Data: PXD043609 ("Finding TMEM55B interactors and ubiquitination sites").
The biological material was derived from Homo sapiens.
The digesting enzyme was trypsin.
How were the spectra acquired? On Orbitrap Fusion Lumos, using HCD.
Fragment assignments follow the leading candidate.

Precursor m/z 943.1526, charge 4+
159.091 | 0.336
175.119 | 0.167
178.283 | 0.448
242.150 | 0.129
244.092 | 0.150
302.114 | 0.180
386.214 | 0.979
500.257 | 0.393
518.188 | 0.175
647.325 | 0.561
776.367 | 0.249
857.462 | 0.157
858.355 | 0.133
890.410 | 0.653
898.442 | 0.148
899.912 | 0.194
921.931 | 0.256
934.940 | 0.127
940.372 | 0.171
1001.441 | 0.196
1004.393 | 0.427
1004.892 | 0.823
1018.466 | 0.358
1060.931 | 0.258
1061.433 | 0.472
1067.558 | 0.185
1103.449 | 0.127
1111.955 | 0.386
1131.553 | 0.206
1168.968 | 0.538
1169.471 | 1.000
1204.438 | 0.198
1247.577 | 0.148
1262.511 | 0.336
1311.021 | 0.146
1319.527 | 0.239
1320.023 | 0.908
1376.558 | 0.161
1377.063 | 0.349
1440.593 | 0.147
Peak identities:
175.119	y1
386.214	y3
500.257	y4
647.325	y5
776.367	y6
890.410	y7
1018.466	y8
1131.553	y9
858.355	b8
940.372	b16²⁺
1004.892	b17²⁺
1061.433	b18²⁺
1111.955	b19²⁺
1169.471	b20²⁺
1262.511	b21²⁺
1320.023	b22²⁺
1376.558	b23²⁺
1440.593	b24²⁺
1001.441	y8-NH3
1103.449	b19-NH3²⁺
1311.021	b22-H2O²⁺
242.150	internal-LQ
244.092	internal-NE
302.114	internal-DW
518.188	internal-TDWD
159.091	W immonium
1377.063	b23²⁺ 13C
Proposed sequence: DGEGRIDDDDDEREN[Deamidated]FEITDWDLQNEFNPNR 75%